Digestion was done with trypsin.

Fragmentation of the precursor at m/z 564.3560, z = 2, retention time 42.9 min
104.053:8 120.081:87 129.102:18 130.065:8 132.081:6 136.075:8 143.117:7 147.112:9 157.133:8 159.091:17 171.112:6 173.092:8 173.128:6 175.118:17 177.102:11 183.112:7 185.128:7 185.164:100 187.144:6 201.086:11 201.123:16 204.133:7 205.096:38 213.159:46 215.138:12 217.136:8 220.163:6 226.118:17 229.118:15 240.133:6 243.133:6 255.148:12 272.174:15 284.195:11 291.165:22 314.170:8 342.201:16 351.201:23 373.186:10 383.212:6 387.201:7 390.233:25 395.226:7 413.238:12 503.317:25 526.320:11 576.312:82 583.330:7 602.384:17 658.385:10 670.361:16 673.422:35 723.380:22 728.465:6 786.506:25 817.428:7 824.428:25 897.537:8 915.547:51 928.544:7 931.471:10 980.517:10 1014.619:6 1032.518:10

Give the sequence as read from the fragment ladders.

At charge 2+, a precursor m/z of 564.3560 gives a neutral mass of 1126.697 Da.

y ladder as read from the C-terminus, with water plus a proton (19.018) as the base:
y1 147.112: +128.094 = K
y3 291.165: +144.053 = a gap consistent with G + S
y4 390.233: +99.068 = V
y5 503.317: +113.084 = L/I
y6 602.384: +99.067 = V
y7 673.422: +71.038 = A
y8 786.506: +113.084 = L/I
y9 915.547: +129.041 = maybe E
y10 1014.619: +99.072 = V
Gap from the last y ion to MH+: 113.09 = L/I

In the b series, reading runs from the N-terminus and begins at a proton (1.007):
b2 213.159: +212.152 = a gap consistent with L/I + V
b3 342.201: +129.042 = maybe E
b5 526.320: +184.119 = a gap consistent with A + L/I

The steps fix LV[129.042]LAVLV[144.053]K, where a mass stands for residues that they leave open. I and L are not distinguished.

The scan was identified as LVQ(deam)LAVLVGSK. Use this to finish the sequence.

Gap 129.042 -> Q(deam) (129.043)
Gap 144.053 -> GS (144.053)
The whole peptide comes to 1126.696 Da, against 1126.697 measured.

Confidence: 99%
Marked peaks:
129.102,y1-18
147.112,y1
185.164,a2
213.159,b2
284.195,internal-LAV
291.165,y3
314.170,internal-Q(deam)LA
342.201,b3
390.233,y4
413.238,internal-VQ(deam)LA
503.317,y5
526.320,b5
602.384,y6
673.422,y7
786.506,y8
897.537,y9-18
915.547,y9
1014.619,y10